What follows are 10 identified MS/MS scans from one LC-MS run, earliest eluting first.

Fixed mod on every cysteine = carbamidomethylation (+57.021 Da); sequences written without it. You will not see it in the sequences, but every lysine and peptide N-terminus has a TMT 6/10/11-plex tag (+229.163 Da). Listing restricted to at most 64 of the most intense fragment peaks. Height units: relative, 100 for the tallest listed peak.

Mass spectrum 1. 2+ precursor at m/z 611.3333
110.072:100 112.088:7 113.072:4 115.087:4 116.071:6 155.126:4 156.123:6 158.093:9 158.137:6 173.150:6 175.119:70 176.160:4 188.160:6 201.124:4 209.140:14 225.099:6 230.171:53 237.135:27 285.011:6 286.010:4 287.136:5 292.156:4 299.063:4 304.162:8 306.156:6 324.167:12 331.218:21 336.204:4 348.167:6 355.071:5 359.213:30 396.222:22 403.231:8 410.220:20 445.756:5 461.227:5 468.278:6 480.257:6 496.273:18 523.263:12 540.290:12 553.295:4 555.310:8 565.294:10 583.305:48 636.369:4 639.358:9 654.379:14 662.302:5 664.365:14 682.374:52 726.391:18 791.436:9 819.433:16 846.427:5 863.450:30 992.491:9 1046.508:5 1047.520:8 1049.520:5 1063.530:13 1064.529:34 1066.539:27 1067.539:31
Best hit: EHSVHVER 0.99
Elemental formula: C49[13C]4H85N16[15N]O16 | Calculated mass: 1220.6465 Da | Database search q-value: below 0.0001 | Protein match: Laminin subunit alpha-2 (Lama2, Q60675) | Location: 2619-2626
Explained peaks: 110.072 = imm. H, 112.088 = imm. R-NH3, 158.093 = y1-NH3, 175.119 = y1, 209.140 = int(VH-CO), 225.099 = int(HS), 230.171 = tag ion, 237.135 = int(VH), 287.136 = y2-NH3, 304.162 = y2, 306.156 = int(HSV-H2O), 324.167 = int(HSV), 331.218 = a1, 336.204 = int(VHV), 359.213 = b1, 403.231 = y3, 410.220 = b5²⁺, 461.227 = int(HSVH), 468.278 = a2, 496.273 = b2, 523.263 = y4-NH3, 540.290 = y4, 555.310 = a3, 565.294 = b3-H2O, 583.305 = b3, 639.358 = y5, 654.379 = a4, 664.365 = b4-H2O, 682.374 = b4, 726.391 = y6, 791.436 = a5, 819.433 = b5, 846.427 = y7-NH3, 863.450 = y7

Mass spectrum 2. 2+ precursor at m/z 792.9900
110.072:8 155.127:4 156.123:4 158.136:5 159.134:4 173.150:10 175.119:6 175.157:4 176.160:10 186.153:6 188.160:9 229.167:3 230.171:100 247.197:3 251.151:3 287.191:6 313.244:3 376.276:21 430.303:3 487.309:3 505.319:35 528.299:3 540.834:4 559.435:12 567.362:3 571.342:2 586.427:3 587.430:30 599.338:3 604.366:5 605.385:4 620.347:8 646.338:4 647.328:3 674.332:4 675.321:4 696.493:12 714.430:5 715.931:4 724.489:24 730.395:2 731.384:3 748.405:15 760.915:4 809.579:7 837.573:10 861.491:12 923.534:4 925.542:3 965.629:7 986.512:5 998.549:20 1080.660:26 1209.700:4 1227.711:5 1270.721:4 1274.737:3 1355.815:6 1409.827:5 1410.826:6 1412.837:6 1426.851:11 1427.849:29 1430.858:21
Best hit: KHIQDEK 0.99
Elemental formula: C62[13C]12H124N15[15N]3O19 | Calculated mass: 1583.9604 Da | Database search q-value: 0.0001 | Protein match: Branched-chain alpha-ketoacid dehydrogenase kinase (Bckdk, O55028) | Location: 178-184
Explained peaks: 110.072 = imm. H, 230.171 = tag ion, 251.151 = int(HI), 376.276 = y1, 487.309 = y2-H2O, 505.319 = y2, 540.834 = b5²⁺, 559.435 = a1, 587.430 = b1, 620.347 = y3, 696.493 = a2, 724.489 = b2, 730.395 = y4-H2O, 731.384 = y4-NH3, 748.405 = y4, 809.579 = a3, 837.573 = b3, 861.491 = y5, 965.629 = b4, 998.549 = y6, 1080.660 = b5, 1209.700 = b6

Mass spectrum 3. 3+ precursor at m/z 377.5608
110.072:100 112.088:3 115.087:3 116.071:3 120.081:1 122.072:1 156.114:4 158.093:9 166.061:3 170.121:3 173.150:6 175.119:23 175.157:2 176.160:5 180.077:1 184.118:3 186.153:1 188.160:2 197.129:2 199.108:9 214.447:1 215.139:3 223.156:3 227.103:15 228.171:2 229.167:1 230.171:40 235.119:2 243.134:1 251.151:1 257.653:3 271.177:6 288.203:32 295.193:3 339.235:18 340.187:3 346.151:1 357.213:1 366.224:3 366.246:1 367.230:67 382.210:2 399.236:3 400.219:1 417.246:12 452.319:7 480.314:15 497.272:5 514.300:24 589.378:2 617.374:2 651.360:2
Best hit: HIHPELR 0.99
Elemental formula: C48[13C]4H84N15[15N]O12 | Calculated mass: 1129.6559 Da | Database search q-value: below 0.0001
Explained peaks: 110.072 = imm. H, 112.088 = imm. R-NH3, 158.093 = y1-NH3, 175.119 = y1, 184.118 = b1²⁺, 199.108 = int(PE-CO), 215.139 = int(EL-CO), 223.156 = int(IH-CO), 227.103 = int(PE), 230.171 = tag ion, 235.119 = int(HP), 243.134 = int(EL), 251.151 = int(IH), 257.653 = y4²⁺, 271.177 = y2-NH3, 288.203 = y2, 339.235 = a1, 340.187 = int(PEL), 367.230 = b1, 399.236 = y3-H2O, 400.219 = y3-NH3, 417.246 = y3, 452.319 = a2, 480.314 = b2, 497.272 = y4-NH3, 514.300 = y4, 589.378 = a3, 617.374 = b3, 651.360 = y5

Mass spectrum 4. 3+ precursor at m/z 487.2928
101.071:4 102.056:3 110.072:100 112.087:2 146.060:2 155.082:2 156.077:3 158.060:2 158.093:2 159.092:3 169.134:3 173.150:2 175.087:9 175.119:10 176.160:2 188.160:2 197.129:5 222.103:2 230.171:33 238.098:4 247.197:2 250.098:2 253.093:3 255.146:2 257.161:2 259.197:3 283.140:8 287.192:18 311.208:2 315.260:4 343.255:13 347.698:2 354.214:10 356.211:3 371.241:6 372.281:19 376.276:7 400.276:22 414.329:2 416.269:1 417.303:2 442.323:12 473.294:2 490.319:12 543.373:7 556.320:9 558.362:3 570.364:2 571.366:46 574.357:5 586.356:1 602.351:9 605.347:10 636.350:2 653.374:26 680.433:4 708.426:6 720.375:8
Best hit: LVEHVPGQPVR 0.99
Elemental formula: C63[13C]4H111N18[15N]O17 | Calculated mass: 1458.8510 Da | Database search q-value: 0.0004 | Protein match: Laminin subunit alpha-2 (Lama2, Q60675) | Location: 65-75
Explained peaks: 101.071 = imm. Q, 102.056 = imm. E, 110.072 = imm. H, 112.087 = imm. R-NH3, 155.082 = int(PG), 158.093 = y1-NH3, 169.134 = int(VP-CO), 175.119 = y1, 197.129 = int(VP), 230.171 = tag ion, 257.161 = y2-NH3, 283.140 = int(PGQ), 315.260 = a1, 343.255 = b1, 354.214 = y3-NH3, 371.241 = y3, 414.329 = a2, 442.323 = b2, 543.373 = a3, 556.320 = y5, 571.366 = b3, 636.350 = y6-NH3, 653.374 = y6, 680.433 = a4, 708.426 = b4

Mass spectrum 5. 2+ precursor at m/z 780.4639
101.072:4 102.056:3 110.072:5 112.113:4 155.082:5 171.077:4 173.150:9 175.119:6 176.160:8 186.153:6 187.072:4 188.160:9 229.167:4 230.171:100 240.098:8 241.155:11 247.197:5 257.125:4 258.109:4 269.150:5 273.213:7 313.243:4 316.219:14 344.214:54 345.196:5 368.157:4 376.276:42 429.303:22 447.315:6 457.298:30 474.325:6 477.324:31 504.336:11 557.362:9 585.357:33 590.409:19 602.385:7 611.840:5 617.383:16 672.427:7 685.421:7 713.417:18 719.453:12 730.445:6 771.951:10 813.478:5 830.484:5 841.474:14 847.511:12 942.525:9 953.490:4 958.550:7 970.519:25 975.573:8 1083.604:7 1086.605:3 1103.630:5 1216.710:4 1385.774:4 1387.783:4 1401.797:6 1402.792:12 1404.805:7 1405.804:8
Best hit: NLQQQEITK 0.99
Elemental formula: C62[13C]8H120N16[15N]2O21 | Calculated mass: 1558.9085 Da | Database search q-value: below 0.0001 | Protein match: Isoform 3 of Kinesin-like protein KIF1B (Kif1b, Q60575-3) | Location: 931-939
Explained peaks: 101.072 = imm. Q, 102.056 = imm. E, 230.171 = tag ion, 240.098 = int(QE-H2O), 257.125 = int(QQ), 258.109 = int(QE), 316.219 = a1, 344.214 = b1, 376.276 = y1, 429.303 = a2, 457.298 = b2, 477.324 = y2, 557.362 = a3, 585.357 = b3, 590.409 = y3, 685.421 = a4, 713.417 = b4, 719.453 = y4, 771.951 = precursor-NH3²⁺, 813.478 = a5, 830.484 = y5-NH3, 841.474 = b5, 847.511 = y5, 942.525 = a6, 953.490 = b6-NH3, 958.550 = y6-NH3, 970.519 = b6, 975.573 = y6, 1083.604 = b7, 1086.605 = y7-NH3, 1103.630 = y7, 1216.710 = y8

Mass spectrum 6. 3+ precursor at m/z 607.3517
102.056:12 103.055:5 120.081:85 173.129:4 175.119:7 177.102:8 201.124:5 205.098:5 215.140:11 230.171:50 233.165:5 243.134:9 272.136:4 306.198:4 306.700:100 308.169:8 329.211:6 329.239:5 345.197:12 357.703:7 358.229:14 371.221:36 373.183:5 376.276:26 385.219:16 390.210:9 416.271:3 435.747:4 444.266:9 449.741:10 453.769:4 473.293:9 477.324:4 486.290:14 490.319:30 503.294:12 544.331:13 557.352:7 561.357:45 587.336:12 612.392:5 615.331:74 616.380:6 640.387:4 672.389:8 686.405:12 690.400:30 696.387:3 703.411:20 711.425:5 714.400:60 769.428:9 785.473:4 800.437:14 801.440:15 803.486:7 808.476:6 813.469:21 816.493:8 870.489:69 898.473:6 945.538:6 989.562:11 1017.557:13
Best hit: QQEVVGFLEANK 0.99
Elemental formula: C76[13C]8H136N18[15N]2O24 | Calculated mass: 1819.0245 Da | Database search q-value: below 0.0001 | Protein match: SH3 domain-binding glutamic acid-rich protein (Sh3bgr, Q9WUZ7) | Location: 20-31
Explained peaks: 102.056 = imm. E, 120.081 = imm. F, 177.102 = int(GF-CO), 205.098 = int(GF), 215.140 = int(LE-CO), 230.171 = tag ion, 243.134 = int(LE), 358.229 = b1, 376.276 = y1, 473.293 = y2-NH3, 486.290 = b2, 490.319 = y2, 544.331 = y3-NH3, 561.357 = y3, 587.336 = a3, 615.331 = b3, 672.389 = y4-H2O, 686.405 = a4, 690.400 = y4, 696.387 = b4-H2O, 714.400 = b4, 785.473 = y5-H2O, 803.486 = y5, 813.469 = b5, 870.489 = b6, 989.562 = y7-H2O, 1017.557 = b7
Probably mixed in: VLDQDIPPSFTK (3+, m/z 606.69): 477.324 = y2, 557.352 = b3, 711.425 = y4, 800.437 = b5, 808.476 = y5

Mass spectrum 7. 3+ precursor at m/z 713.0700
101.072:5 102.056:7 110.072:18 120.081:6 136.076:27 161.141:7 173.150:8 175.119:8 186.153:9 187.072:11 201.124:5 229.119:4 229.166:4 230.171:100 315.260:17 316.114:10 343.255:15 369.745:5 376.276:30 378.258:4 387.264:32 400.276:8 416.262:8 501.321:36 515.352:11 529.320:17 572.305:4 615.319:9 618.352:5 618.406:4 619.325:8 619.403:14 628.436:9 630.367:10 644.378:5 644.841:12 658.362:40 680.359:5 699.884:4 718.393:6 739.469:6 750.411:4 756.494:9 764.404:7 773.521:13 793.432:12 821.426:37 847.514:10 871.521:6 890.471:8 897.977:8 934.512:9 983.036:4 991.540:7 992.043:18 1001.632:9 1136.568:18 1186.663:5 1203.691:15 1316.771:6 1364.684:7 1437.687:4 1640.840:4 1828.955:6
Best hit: IGEEYISDLDQLRK 0.99
Elemental formula: C89[13C]8H159N21[15N]2O30 | Calculated mass: 2136.1832 Da | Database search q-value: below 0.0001 | Protein match: Glycogen phosphorylase, muscle form (PYGM, P00489) | Location: 508-521
Explained peaks: 101.072 = imm. Q, 102.056 = imm. E, 136.076 = imm. Y, 187.072 = int(GE), 201.124 = int(IS), 229.119 = int(DL), 230.171 = tag ion, 315.260 = a1, 316.114 = int(GEE), 343.255 = b1, 376.276 = y1, 387.264 = y4²⁺, 400.276 = b2, 501.321 = y6²⁺, 515.352 = y2-NH3, 529.320 = b3, 628.436 = y3-NH3, 630.367 = a4, 658.362 = b4, 756.494 = y4-NH3, 773.521 = y4, 793.432 = a5, 821.426 = b5, 871.521 = y5-NH3, 897.977 = y13²⁺, 934.512 = b6, 1001.632 = y6, 1136.568 = b8, 1186.663 = y8-NH3, 1203.691 = y8, 1316.771 = y9, 1364.684 = b10

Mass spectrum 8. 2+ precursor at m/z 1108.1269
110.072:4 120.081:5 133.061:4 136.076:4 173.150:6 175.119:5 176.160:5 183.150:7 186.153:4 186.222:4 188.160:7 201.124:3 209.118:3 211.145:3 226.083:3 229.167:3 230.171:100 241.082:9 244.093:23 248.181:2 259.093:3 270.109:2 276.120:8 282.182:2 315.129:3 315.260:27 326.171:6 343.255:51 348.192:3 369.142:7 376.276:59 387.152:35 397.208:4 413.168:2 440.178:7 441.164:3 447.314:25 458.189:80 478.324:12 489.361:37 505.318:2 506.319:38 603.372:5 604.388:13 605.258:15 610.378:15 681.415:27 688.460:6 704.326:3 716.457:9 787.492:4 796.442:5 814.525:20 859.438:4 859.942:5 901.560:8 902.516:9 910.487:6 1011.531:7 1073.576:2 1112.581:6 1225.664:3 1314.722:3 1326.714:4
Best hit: LYPIANGNNQSPIDIK 0.90
Elemental formula: C94[13C]8H165N23[15N]2O29 | Calculated mass: 2214.2414 Da | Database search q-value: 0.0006 | Protein match: Carbonic anhydrase 1 (Ca1, P13634) | Location: 20-35
Explained peaks: 136.076 = imm. Y, 230.171 = tag ion, 282.182 = int(PIA), 315.260 = a1, 326.171 = int(PID), 343.255 = b1, 376.276 = y1, 478.324 = a2, 489.361 = y2, 506.319 = b2, 603.372 = b3, 604.388 = y3, 688.460 = a4, 716.457 = b4, 787.492 = b5, 814.525 = y5, 901.560 = y6

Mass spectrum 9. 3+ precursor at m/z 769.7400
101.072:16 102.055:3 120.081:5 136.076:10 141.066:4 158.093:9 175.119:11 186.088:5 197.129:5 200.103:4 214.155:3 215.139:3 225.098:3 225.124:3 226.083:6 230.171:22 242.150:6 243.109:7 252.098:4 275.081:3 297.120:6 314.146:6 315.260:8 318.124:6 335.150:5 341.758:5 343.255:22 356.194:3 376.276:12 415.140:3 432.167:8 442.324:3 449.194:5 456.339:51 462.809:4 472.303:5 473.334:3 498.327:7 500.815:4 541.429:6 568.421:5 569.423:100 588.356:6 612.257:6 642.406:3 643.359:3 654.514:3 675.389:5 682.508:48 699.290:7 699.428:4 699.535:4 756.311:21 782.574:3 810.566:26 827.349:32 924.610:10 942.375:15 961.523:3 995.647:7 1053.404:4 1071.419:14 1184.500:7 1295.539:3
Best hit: ILIIQNAQLEDAGSYNCR 0.99
Elemental formula: C96[13C]4H164N27[15N]O32S | Calculated mass: 2306.1892 Da | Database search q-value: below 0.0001 | Protein match: Titin (Ttn, A2ASS6) | Location: 14307-14324
Explained peaks: 101.072 = imm. Q, 102.055 = imm. E, 136.076 = imm. Y, 158.093 = y1-NH3, 175.119 = y1, 186.088 = int(NA), 200.103 = int(AQ), 214.155 = int(IQ-CO), 225.098 = y3²⁺, 230.171 = tag ion, 242.150 = int(IQ), 243.109 = int(QN), 275.081 = int(NC), 314.146 = int(QNA), 315.260 = a1, 318.124 = y2-NH3, 335.150 = y2, 343.255 = b1, 356.194 = int(IQN), 432.167 = y3-NH3, 449.194 = y3, 456.339 = b2, 541.429 = a3, 569.423 = b3, 612.257 = y4, 654.514 = a4, 682.508 = b4, 699.290 = y5, 756.311 = y6, 782.574 = a5, 810.566 = b5, 827.349 = y7, 924.610 = b6, 942.375 = y8, 995.647 = b7, 1053.404 = y9-H2O, 1071.419 = y9, 1184.500 = y10, 1295.539 = y11-NH3

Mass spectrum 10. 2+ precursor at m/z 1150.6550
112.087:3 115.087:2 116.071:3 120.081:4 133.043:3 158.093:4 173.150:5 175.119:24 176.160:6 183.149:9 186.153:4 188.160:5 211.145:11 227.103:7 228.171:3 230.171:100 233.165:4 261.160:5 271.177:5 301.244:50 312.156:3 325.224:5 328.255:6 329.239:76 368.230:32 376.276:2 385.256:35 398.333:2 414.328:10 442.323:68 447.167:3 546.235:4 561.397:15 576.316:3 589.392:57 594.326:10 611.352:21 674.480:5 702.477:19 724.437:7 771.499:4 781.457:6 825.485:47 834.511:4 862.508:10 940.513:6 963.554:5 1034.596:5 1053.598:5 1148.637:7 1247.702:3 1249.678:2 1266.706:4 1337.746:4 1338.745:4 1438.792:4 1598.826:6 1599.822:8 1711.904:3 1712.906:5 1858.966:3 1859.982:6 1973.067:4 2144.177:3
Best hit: VLFICTANVIDTIPEPLR 0.99
Elemental formula: C102[13C]4H175N24[15N]O29S | Calculated mass: 2299.2813 Da | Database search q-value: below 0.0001 | Protein match: Lon protease homolog, mitochondrial (Lonp1, Q8CGK3) | Location: 622-639
Explained peaks: 112.087 = imm. R-NH3, 120.081 = imm. F, 133.043 = imm. C(cam), 158.093 = y1-NH3, 175.119 = y1, 183.149 = int(IP-CO), 211.145 = int(IP), 227.103 = int(PE), 230.171 = tag ion, 233.165 = int(LF-CO), 261.160 = int(LF), 271.177 = y2-NH3, 301.244 = a1, 329.239 = b1, 368.230 = y3-NH3, 385.256 = y3, 414.328 = a2, 442.323 = b2, 447.167 = int(CTAN), 561.397 = a3, 589.392 = b3, 594.326 = y5-NH3, 611.352 = y5, 674.480 = a4, 702.477 = b4, 724.437 = y6, 825.485 = y7, 834.511 = a5, 862.508 = b5, 940.513 = y8, 963.554 = b6, 1034.596 = b7, 1053.598 = y9, 1148.637 = b8, 1247.702 = b9, 1249.678 = y11-NH3, 1266.706 = y11, 1337.746 = y12, 1338.745 = y12+i, 1438.792 = y13, 1598.826 = y14, 1599.822 = y14+i, 1711.904 = y15, 1712.906 = y15+i, 1858.966 = y16, 1859.982 = y16+i

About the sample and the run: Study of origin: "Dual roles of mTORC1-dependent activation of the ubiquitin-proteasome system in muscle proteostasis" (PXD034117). Sample source (organism): Mus musculus. Experimental condition: material: skeletal muscle. Enzymatic digestion was performed using trypsin. Instrument = Q Exactive HF.